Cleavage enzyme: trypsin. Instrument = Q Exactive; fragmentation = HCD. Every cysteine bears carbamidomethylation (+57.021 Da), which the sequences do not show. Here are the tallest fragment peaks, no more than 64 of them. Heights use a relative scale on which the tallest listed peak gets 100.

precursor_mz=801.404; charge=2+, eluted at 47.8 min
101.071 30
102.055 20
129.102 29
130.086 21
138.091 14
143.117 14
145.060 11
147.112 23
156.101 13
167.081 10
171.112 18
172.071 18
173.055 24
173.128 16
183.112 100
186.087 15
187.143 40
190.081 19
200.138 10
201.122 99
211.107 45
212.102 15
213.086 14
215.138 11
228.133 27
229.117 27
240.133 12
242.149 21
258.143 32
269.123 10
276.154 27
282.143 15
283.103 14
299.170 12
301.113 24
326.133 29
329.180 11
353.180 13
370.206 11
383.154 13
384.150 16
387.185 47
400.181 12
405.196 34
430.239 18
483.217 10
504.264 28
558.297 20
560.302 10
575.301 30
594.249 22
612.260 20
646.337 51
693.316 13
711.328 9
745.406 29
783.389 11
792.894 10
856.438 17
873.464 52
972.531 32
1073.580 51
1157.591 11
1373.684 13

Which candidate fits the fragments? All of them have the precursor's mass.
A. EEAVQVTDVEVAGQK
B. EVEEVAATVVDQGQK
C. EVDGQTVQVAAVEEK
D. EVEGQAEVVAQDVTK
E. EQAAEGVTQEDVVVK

EVDGQTVQVAAVEEK, listed as C. How many b and y ions does each candidate match? 1 for A, 4 for B, 12 for C, 3 for D and 3 for E.

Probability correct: 99%
Ion assignments: imm Q at 101.071, a1 at 102.055, y1-H2O at 129.102, y1-NH3 at 130.086, int(VA-CO) at 143.117, int(DG-CO) at 145.060, y1 at 147.112, int(VA) at 171.112, int(DG) at 173.055, int(GQ) at 186.087, int(VQ-CO) at 200.138, a2 at 201.122, b2-H2O at 211.107, int(VQ) at 228.133, b2 at 229.117, int(VAA) at 242.149, y2-H2O at 258.143, y2 at 276.154, int(QVA) at 299.170, int(DGQ) at 301.113, b3-H2O at 326.133, int(QTV) at 329.180, int(QVAA) at 370.206, b4-H2O at 383.154, y3-H2O at 387.185, int(VDGQ) at 400.181, y3 at 405.196, y4 at 504.264, y5 at 575.301, b6-H2O at 612.260, y6 at 646.337, b7-H2O at 711.328, y7 at 745.406, parent-NH3²⁺ at 792.894, y8-NH3 at 856.438, y8 at 873.464, y9 at 972.531, y10 at 1073.580, y13 at 1373.684